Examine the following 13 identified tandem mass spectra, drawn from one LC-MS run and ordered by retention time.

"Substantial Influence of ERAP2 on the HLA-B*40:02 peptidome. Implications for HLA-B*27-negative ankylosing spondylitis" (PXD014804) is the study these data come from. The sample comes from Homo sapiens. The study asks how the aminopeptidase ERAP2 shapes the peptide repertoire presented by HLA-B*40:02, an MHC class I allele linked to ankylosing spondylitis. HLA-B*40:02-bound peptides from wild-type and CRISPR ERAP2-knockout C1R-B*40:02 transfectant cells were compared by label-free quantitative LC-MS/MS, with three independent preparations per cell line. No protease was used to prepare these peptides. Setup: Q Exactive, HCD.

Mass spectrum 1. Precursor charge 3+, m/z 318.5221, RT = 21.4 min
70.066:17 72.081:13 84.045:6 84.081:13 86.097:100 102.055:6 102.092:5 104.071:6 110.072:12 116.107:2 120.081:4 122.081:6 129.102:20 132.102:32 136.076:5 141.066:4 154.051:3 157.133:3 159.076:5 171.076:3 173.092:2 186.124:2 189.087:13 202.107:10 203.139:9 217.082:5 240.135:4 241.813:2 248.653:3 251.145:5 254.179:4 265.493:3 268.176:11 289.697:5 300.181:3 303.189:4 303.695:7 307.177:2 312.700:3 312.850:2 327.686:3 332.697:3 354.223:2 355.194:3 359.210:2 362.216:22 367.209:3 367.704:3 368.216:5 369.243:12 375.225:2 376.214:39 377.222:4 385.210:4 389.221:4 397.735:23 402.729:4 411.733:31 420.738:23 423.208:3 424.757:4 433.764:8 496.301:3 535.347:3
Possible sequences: {"SEKRLHAL": "99%"}
Precursor error: -1.0 ppm
Taxon: Homo sapiens
Precursor neutral mass: 952.544 Da
Order not fixed by the main ion series: L5-H6
Peak labels: 84.045: immonium E-H2O, 84.081: immonium K-NH3, 86.097: immonium L/I, 102.055: immonium E, 110.072: immonium H, 132.102: y1, 173.092: b3++, 189.087: a2, 203.139: y2, 217.082: b2, 251.145: b4++, 312.850: prec-NH3+++, 367.209: b6-H2O++, 367.704: b6-NH3++, 369.243: y6++, 376.214: b6++, 402.729: b7-H2O++, 411.733: b7++, 424.757: y7-H2O++, 433.764: y7++, 535.347: int(KRLH)

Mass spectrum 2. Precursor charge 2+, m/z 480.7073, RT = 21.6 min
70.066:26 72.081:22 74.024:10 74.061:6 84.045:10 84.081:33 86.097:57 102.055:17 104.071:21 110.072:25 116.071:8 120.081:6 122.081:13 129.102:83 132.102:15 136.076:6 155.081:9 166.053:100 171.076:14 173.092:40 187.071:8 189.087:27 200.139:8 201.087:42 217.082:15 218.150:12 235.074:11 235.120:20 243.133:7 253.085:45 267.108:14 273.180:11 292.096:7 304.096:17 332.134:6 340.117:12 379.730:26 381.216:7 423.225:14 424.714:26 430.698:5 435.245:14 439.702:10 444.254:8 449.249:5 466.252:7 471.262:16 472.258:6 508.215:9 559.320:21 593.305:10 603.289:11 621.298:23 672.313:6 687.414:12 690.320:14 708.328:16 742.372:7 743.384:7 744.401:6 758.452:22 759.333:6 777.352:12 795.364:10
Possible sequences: {"HEPSSIGSM[Oxidation]": "90%"}
Precursor error: -1.9 ppm
Taxon: Homo sapiens
Precursor neutral mass: 959.400 Da
Order not fixed by the main ion series: H1-E2, P3-G7
Peak labels: 70.066: immonium P, 84.045: immonium E-H2O, 86.097: immonium L/I, 102.055: immonium E, 110.072: immonium H, 166.053: y1, 189.087: y2-CH4SO, 235.074: y2-H2O, 253.085: y2, 267.108: b2, 292.096: y3-H2O, 690.320: b7-H2O, 708.328: b7, 777.352: b8-H2O, 795.364: b8

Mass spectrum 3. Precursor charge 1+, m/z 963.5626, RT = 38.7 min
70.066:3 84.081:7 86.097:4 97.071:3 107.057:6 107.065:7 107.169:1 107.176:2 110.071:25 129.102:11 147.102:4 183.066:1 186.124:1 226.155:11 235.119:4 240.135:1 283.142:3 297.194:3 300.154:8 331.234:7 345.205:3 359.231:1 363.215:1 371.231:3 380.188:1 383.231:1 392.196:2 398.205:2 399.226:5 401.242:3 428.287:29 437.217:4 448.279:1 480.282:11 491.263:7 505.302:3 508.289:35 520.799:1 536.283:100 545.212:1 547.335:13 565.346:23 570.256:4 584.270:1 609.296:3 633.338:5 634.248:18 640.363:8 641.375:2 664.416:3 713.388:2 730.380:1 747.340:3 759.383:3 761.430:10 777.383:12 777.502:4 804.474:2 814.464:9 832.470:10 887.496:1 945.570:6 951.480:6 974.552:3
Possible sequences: {"GELVHPKAL": "99%"}
Precursor error: +0.4 ppm
Taxon: Homo sapiens
Precursor neutral mass: 962.555 Da
Order not fixed by the main ion series: G1-E2
Peak labels: 70.066: immonium P, 84.081: immonium K-NH3, 86.097: immonium L/I, 110.071: immonium H, 226.155: int(PK), 235.119: int(HP), 297.194: int(PKA), 300.154: b3, 331.234: y3, 363.215: int(HPK), 371.231: a4, 399.226: b4, 428.287: y4, 508.289: a5, 536.283: b5, 565.346: y5, 633.338: b6, 664.416: y6, 761.430: b7, 777.502: y7, 804.474: a8, 814.464: b8-H2O, 832.470: b8
Further peaks fit a co-eluting peptide: GEPATQM[Oxidation]TL, 1+, precursor 963.45. Ions: 380.188: y3, 584.270: b6, 609.296: y5, 777.383: y7

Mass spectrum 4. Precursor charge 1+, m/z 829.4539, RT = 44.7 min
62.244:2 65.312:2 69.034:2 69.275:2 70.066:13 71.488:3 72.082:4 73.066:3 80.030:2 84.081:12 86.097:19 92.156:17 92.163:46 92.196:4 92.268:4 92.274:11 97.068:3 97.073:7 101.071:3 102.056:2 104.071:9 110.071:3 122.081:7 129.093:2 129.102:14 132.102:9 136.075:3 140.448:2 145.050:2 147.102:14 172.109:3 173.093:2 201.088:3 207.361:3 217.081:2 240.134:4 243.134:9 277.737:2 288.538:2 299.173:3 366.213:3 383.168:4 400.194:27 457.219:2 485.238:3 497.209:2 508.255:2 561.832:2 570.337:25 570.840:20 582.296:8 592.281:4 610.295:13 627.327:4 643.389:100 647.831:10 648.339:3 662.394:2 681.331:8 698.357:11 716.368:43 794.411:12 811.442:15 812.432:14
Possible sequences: {"GEGRGGLAL": "98%"}
Precursor error: +1.5 ppm
Taxon: Homo sapiens
Precursor neutral mass: 828.447 Da
Order not fixed by the main ion series: G1-E2, G3-R4, G6-L7
Peak labels: 86.097: immonium L/I, 102.056: immonium E, 132.102: y1, 299.173: int(GGLA), 383.168: b4-NH3, 400.194: b4, 457.219: b5, 497.209: b6-NH3, 610.295: b7-NH3, 627.327: b7, 643.389: y7, 681.331: b8-NH3, 698.357: b8, 811.442: prec-H2O, 812.432: prec-NH3

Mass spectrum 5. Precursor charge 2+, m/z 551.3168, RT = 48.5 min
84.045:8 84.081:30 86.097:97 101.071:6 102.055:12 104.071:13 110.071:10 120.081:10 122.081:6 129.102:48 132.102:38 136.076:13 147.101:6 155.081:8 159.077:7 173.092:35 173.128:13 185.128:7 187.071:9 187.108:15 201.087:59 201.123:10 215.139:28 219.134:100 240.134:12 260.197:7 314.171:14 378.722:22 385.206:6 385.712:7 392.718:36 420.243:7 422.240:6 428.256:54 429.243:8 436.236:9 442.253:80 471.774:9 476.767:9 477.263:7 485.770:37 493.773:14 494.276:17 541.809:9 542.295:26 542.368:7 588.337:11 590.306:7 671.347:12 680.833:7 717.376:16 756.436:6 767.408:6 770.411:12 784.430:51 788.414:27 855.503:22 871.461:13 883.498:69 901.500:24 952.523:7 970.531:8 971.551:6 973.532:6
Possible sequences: {"KEREGALVSL": "99%"}
Precursor error: +0.1 ppm
Taxon: Homo sapiens
Precursor neutral mass: 1100.619 Da
Order not fixed by the main ion series: E2-A6
Peak labels: 84.045: immonium E-H2O, 84.081: immonium K-NH3, 86.097: immonium L/I, 102.055: immonium E, 132.102: y1, 159.077: int(EG-CO), 185.128: int(AL), 187.071: int(EG), 187.108: int(VS), 201.123: y2-H2O, 219.134: y2, 240.134: b2-H2O, 392.718: b7++, 442.253: b8++, 476.767: b9-H2O++, 485.770: b9++, 671.347: b6, 756.436: a7, 767.408: b7-NH3, 784.430: b7, 855.503: a8, 883.498: b8, 952.523: b9-H2O, 970.531: b9, 973.532: y9

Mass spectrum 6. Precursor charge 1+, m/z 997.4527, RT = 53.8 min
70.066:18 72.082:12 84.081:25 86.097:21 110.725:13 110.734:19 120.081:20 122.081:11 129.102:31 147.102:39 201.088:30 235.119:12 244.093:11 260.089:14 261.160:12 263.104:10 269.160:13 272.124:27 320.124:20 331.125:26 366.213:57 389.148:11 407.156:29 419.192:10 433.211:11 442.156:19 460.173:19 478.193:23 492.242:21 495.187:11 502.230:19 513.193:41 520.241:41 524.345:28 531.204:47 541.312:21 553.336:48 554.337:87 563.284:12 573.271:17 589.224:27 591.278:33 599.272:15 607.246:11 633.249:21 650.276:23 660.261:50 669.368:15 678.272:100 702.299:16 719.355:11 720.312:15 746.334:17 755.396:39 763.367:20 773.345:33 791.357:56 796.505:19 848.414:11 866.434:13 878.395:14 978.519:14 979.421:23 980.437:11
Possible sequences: {"AEASGDFIST": "98%"}
Precursor error: +5.4 ppm
Taxon: Homo sapiens
Precursor neutral mass: 996.445 Da
Order not fixed by the main ion series: A1-E2, S4-D6
Peak labels: 86.097: immonium L/I, 120.081: immonium F, 201.088: b2, 260.089: int(SGD), 272.124: b3, 320.124: int(GDF), 331.125: int(ASGD), 407.156: int(SGDF), 433.211: int(GDFI), 513.193: b6-H2O, 531.204: b6, 650.276: a7, 660.261: b7-H2O, 678.272: b7, 763.367: a8, 773.345: b8-H2O, 791.357: b8, 878.395: b9

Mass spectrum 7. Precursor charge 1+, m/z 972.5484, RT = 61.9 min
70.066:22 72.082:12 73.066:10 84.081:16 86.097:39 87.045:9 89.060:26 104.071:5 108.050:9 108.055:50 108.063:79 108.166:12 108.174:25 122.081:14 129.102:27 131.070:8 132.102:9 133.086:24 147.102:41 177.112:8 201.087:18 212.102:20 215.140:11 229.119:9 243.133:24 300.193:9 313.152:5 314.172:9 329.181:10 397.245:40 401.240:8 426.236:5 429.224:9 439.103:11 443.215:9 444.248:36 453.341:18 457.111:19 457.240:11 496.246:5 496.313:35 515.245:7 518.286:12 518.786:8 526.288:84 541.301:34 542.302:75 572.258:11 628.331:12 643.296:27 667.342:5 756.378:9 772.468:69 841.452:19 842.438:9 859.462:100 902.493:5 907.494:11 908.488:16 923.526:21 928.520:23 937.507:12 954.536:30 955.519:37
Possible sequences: {"AENGLTVRL": "90%"}
Precursor error: +1.2 ppm
Taxon: Homo sapiens
Precursor neutral mass: 971.541 Da
Order not fixed by the main ion series: A1-E2, N3-R8
Peak labels: 72.082: immonium V, 86.097: immonium L/I, 132.102: y1, 201.087: b2, 667.342: b7-H2O, 772.468: y7, 841.452: b8, 954.536: prec-H2O, 955.519: prec-NH3

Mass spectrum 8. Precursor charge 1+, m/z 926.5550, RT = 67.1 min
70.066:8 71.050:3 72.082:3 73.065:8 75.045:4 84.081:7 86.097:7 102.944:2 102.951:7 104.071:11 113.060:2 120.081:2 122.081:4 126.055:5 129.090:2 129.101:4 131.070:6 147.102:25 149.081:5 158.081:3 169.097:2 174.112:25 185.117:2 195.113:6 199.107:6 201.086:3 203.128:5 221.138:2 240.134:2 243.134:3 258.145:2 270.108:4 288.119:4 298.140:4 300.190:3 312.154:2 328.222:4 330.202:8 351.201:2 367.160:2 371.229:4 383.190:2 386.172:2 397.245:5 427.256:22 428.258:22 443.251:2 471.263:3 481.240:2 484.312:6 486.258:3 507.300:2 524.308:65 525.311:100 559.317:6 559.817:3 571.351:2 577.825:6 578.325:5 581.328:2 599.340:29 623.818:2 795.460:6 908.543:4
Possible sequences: {"KEIIDPVL": "90%"}
Precursor error: -0.8 ppm
Taxon: Homo sapiens
Precursor neutral mass: 925.548 Da
Order not fixed by the main ion series: K1-E2, P6-V7
Peak labels: 70.066: immonium P, 72.082: immonium V, 84.081: immonium K-NH3, 86.097: immonium L/I, 258.145: b2, 328.222: y3, 371.229: b3, 443.251: y4, 484.312: b4, 581.328: b5-H2O, 599.340: b5, 795.460: b7, 908.543: prec-H2O

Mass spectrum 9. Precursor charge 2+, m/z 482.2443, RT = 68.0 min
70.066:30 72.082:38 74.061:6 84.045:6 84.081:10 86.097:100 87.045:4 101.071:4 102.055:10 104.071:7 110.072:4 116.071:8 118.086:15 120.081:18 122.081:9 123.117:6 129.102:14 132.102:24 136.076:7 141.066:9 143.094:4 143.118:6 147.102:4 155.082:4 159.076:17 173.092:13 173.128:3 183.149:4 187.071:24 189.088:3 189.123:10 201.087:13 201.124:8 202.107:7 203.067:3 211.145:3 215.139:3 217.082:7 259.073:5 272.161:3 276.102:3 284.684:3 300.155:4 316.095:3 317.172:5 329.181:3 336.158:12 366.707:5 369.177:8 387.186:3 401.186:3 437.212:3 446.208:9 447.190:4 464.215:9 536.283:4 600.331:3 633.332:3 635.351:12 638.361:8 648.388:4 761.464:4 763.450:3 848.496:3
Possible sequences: {"GEISIQM[Oxidation]GI": "99%"}
Precursor error: -0.2 ppm
Taxon: Homo sapiens
Precursor neutral mass: 962.474 Da
Order not fixed by the main ion series: G1-E2
Peak labels: 84.045: immonium E-H2O, 86.097: immonium L/I, 101.071: immonium Q, 102.055: immonium E, 132.102: y1, 159.076: a2, 187.071: b2, 189.123: y2, 272.161: a3, 300.155: b3, 329.181: int(SIQ), 336.158: y3, 369.177: b4-H2O, 387.186: b4, 446.208: y4-H2O, 447.190: y4-NH3, 464.215: y4, 600.331: y6-CH4SO

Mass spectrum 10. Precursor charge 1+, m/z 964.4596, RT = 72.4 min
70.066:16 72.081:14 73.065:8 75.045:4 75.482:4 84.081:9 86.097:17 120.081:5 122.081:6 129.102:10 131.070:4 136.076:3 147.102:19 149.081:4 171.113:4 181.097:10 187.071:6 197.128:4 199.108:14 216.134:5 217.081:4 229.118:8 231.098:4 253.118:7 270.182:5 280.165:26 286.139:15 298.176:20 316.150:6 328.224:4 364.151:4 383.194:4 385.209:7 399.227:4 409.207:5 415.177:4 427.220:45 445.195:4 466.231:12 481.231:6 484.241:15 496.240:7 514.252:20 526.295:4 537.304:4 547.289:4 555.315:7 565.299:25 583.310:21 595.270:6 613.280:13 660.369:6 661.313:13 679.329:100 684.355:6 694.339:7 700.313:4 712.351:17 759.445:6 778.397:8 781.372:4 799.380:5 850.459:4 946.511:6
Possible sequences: {"GEVPTVESF": "99%"}
Precursor error: -2.7 ppm
Taxon: Homo sapiens
Precursor neutral mass: 963.452 Da
Order not fixed by the main ion series: G1-E2
Peak labels: 70.066: immonium P, 72.081: immonium V, 120.081: immonium F, 171.113: int(PT-CO), 181.097: int(PT-H2O), 187.071: b2, 197.128: int(VP), 199.108: int(PT), 217.081: int(ES), 229.118: int(EV), 253.118: y2, 280.165: int(VPT-H2O), 286.139: b3, 298.176: int(VPT), 316.150: int(VES), 364.151: y3-H2O, 383.194: b4, 427.220: int(EVPT), 466.231: b5-H2O, 481.231: y4, 484.241: b5, 514.252: int(PTVES), 555.315: a6, 565.299: b6-H2O, 583.310: b6, 661.313: y6-H2O, 679.329: y6, 684.355: a7, 694.339: b7-H2O, 712.351: b7, 778.397: y7, 781.372: b8-H2O, 799.380: b8

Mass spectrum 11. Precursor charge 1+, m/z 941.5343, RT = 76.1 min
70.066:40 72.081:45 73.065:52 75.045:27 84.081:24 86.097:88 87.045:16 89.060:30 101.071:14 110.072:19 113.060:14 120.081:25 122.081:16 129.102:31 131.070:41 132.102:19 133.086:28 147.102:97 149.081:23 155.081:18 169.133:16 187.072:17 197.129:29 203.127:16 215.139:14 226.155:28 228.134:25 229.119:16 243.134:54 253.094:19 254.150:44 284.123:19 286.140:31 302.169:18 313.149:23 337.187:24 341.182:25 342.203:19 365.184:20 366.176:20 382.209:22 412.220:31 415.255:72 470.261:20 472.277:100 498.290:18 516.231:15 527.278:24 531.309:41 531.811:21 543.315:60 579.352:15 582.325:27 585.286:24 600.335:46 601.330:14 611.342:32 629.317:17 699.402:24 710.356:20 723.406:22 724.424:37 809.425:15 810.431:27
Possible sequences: {"LEVQGPVSL": "99%"}
Precursor error: +4.3 ppm
Taxon: Homo sapiens
Precursor neutral mass: 940.527 Da
Order not fixed by the main ion series: L1-E2, P6-V7
Peak labels: 70.066: immonium P, 72.081: immonium V, 86.097: immonium L/I, 101.071: immonium Q, 132.102: y1, 215.139: a2, 243.134: b2, 254.150: int(GPV), 341.182: int(GPVS), 342.203: b3, 382.209: int(VQGP), 415.255: y4, 470.261: b4, 472.277: y5, 527.278: b5, 582.325: y6-H2O, 600.335: y6, 699.402: y7, 723.406: b7, 810.431: b8

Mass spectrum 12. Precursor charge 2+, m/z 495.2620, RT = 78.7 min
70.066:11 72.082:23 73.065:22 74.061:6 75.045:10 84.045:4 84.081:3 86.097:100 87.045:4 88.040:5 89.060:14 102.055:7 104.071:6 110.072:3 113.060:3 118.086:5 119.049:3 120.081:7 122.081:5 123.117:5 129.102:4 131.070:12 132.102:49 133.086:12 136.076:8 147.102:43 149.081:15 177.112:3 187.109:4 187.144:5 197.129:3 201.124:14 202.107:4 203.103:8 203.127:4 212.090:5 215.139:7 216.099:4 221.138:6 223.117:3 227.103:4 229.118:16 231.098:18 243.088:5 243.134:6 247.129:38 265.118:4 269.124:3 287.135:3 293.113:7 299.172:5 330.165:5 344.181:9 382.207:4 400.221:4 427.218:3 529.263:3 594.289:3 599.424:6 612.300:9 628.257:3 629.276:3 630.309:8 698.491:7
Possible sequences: {"TEIGQTLDL": "99%"}
Precursor error: +1.8 ppm
Taxon: Homo sapiens
Precursor neutral mass: 988.509 Da
Order not fixed by the main ion series: T1-E2, G4-Q5
Peak labels: 74.061: a1, 84.045: immonium E-H2O, 86.097: immonium L/I, 88.040: immonium D, 102.055: immonium E, 132.102: y1, 187.144: int(TL-CO), 197.129: int(TL-H2O), 203.103: a2, 215.139: int(TL), 229.118: y2-H2O, 231.098: b2, 243.134: int(EI), 247.129: y2, 269.124: int(GQT-H2O), 287.135: int(GQT), 299.172: int(IGQ), 330.165: int(TLD), 344.181: b3, 400.221: int(IGQT), 529.263: b5, 612.300: b6-H2O, 630.309: b6

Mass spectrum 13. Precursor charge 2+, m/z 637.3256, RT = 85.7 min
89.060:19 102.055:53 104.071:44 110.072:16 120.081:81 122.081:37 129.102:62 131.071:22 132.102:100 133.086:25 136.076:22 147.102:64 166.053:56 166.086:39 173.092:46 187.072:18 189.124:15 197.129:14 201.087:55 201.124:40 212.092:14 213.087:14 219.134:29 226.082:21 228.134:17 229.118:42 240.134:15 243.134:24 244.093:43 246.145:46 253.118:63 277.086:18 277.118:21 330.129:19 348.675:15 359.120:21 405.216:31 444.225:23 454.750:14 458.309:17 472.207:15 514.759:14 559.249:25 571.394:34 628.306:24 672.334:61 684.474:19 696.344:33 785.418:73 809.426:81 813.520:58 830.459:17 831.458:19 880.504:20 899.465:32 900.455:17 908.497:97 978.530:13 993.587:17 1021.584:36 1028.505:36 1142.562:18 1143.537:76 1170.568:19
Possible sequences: {"KEWDLLNENI": "99%"}
Precursor error: +1.3 ppm
Taxon: Homo sapiens
Precursor neutral mass: 1272.637 Da
Order not fixed by the main ion series: K1-W3
Peak labels: 102.055: immonium E, 132.102: y1, 228.134: y2-H2O, 229.118: y2-NH3, 240.134: b2-H2O, 246.145: y2, 444.225: b3, 472.207: y4-NH3, 514.759: b8++, 559.249: b4, 672.334: b5, 785.418: b6, 899.465: b7, 1028.505: b8